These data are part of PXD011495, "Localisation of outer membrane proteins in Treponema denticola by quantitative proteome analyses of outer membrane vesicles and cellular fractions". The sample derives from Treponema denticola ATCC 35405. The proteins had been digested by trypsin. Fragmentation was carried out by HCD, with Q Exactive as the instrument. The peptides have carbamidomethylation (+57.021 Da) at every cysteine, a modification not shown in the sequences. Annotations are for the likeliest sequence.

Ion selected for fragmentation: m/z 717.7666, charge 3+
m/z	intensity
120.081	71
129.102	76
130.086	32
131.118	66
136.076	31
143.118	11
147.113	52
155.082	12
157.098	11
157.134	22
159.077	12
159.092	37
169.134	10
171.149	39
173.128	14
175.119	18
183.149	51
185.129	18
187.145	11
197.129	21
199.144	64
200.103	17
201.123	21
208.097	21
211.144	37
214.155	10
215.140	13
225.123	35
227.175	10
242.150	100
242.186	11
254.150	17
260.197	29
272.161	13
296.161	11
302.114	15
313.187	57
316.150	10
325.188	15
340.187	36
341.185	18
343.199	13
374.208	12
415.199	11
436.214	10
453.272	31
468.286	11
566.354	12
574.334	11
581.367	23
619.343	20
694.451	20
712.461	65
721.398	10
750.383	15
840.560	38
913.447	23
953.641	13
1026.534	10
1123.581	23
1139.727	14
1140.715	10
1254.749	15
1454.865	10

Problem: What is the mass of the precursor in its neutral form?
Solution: The neutral mass is 2150.278 Da, from (m/z − 1.00728) × 3.

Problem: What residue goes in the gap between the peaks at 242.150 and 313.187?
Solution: The interval measures 71.037 and matches alanine (A), residue mass 71.037.

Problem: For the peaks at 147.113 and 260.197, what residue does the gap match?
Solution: A gap of 113.084 fits leucine or isoleucine (L/I), residue mass 113.084.

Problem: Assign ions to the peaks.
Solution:
| m/z | ion |
|---|---|
| 129.102 | y1-H2O |
| 130.086 | y1-NH3 |
| 147.113 | y1 |
| 159.092 | immonium W |
| 187.145 | y3++ |
| 214.155 | a2 |
| 225.123 | b2-NH3 |
| 242.150 | b2 |
| 242.186 | y2-H2O |
| 254.150 | LTG-H2O internal |
| 260.197 | y2 |
| 272.161 | LTG internal |
| 296.161 | b3-NH3 |
| 313.187 | b3 |
| 316.150 | SLD internal |
| 340.187 | PLE internal |
| 343.199 | ALTG internal |
| 415.199 | LDW internal |
| 453.272 | PLEI internal |
| 566.354 | PLEIL internal |
| 694.451 | y6-H2O |
| 712.461 | y6 |
| 840.560 | y7 |
| 953.641 | y8 |
| 1139.727 | y9 |
| 1254.749 | y10 |
| 1454.865 | y12 |

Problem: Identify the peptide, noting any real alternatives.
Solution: IQALTGLSLDWIKPLEILK (high)

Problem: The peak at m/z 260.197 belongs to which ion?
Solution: It is y2 at m/z 260.197: the last 2 residues (LK), charge 1+.